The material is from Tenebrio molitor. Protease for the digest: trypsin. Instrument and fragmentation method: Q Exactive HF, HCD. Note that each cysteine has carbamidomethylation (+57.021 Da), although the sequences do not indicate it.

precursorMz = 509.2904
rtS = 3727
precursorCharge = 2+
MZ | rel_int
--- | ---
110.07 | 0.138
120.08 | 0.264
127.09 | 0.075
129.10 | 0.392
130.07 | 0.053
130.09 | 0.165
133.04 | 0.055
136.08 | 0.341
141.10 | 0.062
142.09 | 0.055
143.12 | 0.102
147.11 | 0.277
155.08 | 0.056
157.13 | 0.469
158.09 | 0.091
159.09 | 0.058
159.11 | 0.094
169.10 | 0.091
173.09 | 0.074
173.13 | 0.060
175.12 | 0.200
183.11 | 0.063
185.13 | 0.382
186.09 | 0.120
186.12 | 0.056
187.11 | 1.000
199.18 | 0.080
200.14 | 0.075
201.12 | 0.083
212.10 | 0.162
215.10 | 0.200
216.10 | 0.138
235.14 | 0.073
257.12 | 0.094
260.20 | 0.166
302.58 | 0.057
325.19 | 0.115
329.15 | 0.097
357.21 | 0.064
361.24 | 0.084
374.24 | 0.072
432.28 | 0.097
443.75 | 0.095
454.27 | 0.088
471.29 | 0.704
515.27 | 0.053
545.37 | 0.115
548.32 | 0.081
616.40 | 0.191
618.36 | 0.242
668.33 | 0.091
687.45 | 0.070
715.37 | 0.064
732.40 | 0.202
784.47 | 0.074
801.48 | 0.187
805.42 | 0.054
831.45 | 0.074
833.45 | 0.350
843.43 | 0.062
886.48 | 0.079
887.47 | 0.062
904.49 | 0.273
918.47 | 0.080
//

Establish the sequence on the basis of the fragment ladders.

With m/z 509.2904 and charge 2+, the precursor has a neutral mass of 1016.566 Da.

y ladder, starting at 19.018 for water plus a proton, read from the C-terminus:
y1 147.11: +128.09 = K
y2 260.20: +113.09 = L/I
y3 374.24: +114.04 = N
y4 471.29: +97.05 = P
y5 618.36: +147.07 = F
y7 833.45: +215.09 = perhaps N + T, or Q + S (order unknown)
y8 904.49: +71.04 = A
Taking the last y ion from MH+ leaves 113.08 = L/I

So far the sequence reads LA<gap 215.09>FPNLK, with masses in place of the unread parts. L is written for L/I.

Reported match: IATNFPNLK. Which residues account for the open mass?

Gap 215.09 -> TN (215.091)
The peptide's calculated mass is 1016.565 Da.

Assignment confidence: 0.99
Matched peaks:
120.08,imm F
129.10,y(1)-H2O
130.09,y(1)-NH3
147.11,y(1)
155.08,internal AT-H2O
157.13,a(2)
173.09,internal AT
185.13,b(2)
212.10,internal PN
216.10,internal TN
260.20,y(2)
325.19,internal PNL
357.21,y(3)-NH3
374.24,y(3)
443.75,y(8)-H2O²⁺
454.27,y(4)-NH3
471.29,y(4)
618.36,y(5)
715.37,y(6)-NH3
833.45,y(7)
886.48,y(8)-H2O
887.47,y(8)-NH3
904.49,y(8)